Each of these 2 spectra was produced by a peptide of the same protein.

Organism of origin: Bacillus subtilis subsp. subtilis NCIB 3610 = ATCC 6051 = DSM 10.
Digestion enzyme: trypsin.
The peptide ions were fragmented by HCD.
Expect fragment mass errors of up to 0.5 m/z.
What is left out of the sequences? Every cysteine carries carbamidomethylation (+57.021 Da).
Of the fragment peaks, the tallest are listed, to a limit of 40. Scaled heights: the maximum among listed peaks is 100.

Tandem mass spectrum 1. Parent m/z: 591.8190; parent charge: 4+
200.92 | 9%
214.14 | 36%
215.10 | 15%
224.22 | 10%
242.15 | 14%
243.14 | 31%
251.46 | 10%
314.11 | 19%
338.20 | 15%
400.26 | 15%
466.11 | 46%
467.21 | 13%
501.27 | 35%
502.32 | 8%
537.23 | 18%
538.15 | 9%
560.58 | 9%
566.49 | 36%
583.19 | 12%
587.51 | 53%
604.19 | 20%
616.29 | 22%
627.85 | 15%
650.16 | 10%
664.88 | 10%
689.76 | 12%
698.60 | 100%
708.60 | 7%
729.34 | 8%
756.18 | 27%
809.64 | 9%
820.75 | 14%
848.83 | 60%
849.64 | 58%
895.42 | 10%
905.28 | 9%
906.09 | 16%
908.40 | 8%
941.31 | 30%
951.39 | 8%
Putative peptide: QILEAIGEDPNREGLLDTPKR
Reliability: high, 99%
Marked peaks:
200.92 | 9% [y3++]
214.14 | 36% [a2]
215.10 | 15% [none]
224.22 | 10% [b2-H2O]
242.15 | 14% [b2]
243.14 | 31% [none]
251.46 | 10% [y4++]
314.11 | 19% [none]
338.20 | 15% [b3-NH3]
400.26 | 15% [y3]
466.11 | 46% [y12+++]
467.21 | 13% [none]
501.27 | 35% [y4]
502.32 | 8% [y4 13C]
537.23 | 18% [b5-H2O]
538.15 | 9% [none]
560.58 | 9% [none]
566.49 | 36% [y15+++]
583.19 | 12% [none]
587.51 | 53% [parent-H2O++++]
604.19 | 20% [y16+++]
616.29 | 22% [y5]
627.85 | 15% [y17+++]
650.16 | 10% [y11++]
664.88 | 10% [none]
689.76 | 12% [none]
698.60 | 100% [y12++]
708.60 | 7% [none]
729.34 | 8% [y6]
756.18 | 27% [y13++]
809.64 | 9% [b15-H2O++]
820.75 | 14% [y14++]
848.83 | 60% [y15++]
849.64 | 58% [none]
895.42 | 10% [none]
905.28 | 9% [y16++]
906.09 | 16% [none]
908.40 | 8% [none]
941.31 | 30% [y17++]
951.39 | 8% [b9-H2O]

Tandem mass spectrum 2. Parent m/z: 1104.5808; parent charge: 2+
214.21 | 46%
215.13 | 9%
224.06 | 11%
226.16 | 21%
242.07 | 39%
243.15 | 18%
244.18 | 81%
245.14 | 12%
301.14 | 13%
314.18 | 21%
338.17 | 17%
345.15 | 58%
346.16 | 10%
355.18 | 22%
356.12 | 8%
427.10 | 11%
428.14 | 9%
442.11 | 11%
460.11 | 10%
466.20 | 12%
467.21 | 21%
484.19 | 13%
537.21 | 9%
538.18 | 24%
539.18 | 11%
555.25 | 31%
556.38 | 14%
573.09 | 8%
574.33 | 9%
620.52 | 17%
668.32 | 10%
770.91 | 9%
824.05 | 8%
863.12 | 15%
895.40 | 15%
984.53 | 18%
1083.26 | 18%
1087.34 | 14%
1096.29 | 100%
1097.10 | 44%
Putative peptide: QILEAIGEDPNREGLLDTPK
Reliability: high, 99%
Marked peaks:
214.21 | 46% [a2]
215.13 | 9% [none]
224.06 | 11% [b2-H2O]
226.16 | 21% [y2-H2O]
242.07 | 39% [b2]
243.15 | 18% [none]
244.18 | 81% [y2]
245.14 | 12% [none]
301.14 | 13% [none]
314.18 | 21% [none]
338.17 | 17% [b3-NH3]
345.15 | 58% [y3]
346.16 | 10% [none]
355.18 | 22% [b3]
356.12 | 8% [none]
427.10 | 11% [none]
428.14 | 9% [none]
442.11 | 11% [y4-H2O]
460.11 | 10% [y4]
466.20 | 12% [b4-H2O]
467.21 | 21% [b4-NH3]
484.19 | 13% [b4]
537.21 | 9% [b5-H2O]
538.18 | 24% [b5-NH3]
539.18 | 11% [b5-NH3 13C]
555.25 | 31% [b5]
556.38 | 14% [b5 13C]
573.09 | 8% [none]
574.33 | 9% [none]
620.52 | 17% [y11++]
668.32 | 10% [b6]
770.91 | 9% [y14++]
824.05 | 8% [none]
863.12 | 15% [y16++]
895.40 | 15% [none]
984.53 | 18% [none]
1083.26 | 18% [none]
1087.34 | 14% [none]
1096.29 | 100% [none]
1097.10 | 44% [none]

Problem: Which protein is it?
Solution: GTP cyclohydrolase 1 (folE, P19465).

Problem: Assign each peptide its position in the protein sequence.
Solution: QILEAIGEDPNREGLLDTPK (15-34), QILEAIGEDPNREGLLDTPKR (15-35).

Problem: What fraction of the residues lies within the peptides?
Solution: Together they cover 21 out of 190 residues (11%).